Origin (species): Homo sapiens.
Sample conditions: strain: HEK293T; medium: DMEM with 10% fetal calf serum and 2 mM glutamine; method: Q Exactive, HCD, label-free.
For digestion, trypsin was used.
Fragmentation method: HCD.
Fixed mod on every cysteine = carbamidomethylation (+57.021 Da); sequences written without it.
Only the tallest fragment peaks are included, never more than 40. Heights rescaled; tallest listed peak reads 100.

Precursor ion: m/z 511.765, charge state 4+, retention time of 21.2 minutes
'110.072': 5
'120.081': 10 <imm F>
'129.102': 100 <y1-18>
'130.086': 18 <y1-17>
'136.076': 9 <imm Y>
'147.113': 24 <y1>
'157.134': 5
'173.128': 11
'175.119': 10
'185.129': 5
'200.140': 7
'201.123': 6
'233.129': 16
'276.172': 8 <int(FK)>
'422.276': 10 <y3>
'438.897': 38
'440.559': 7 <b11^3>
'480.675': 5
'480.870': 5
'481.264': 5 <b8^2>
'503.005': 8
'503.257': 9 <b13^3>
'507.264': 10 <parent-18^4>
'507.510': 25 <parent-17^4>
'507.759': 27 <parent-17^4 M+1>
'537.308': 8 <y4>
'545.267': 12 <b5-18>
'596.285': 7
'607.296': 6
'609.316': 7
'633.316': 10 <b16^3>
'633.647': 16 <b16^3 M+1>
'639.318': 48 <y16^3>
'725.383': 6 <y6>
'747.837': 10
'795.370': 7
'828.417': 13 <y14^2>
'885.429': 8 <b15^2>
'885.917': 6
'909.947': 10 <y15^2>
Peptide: KPYSSRLEKDDSTDFKK
Chance of being right: 99%
Mods: none
Monoisotopic mass: 2043.0273 Da
Intensity explained: 70%
Precursor neutral mass: 2043.031 Da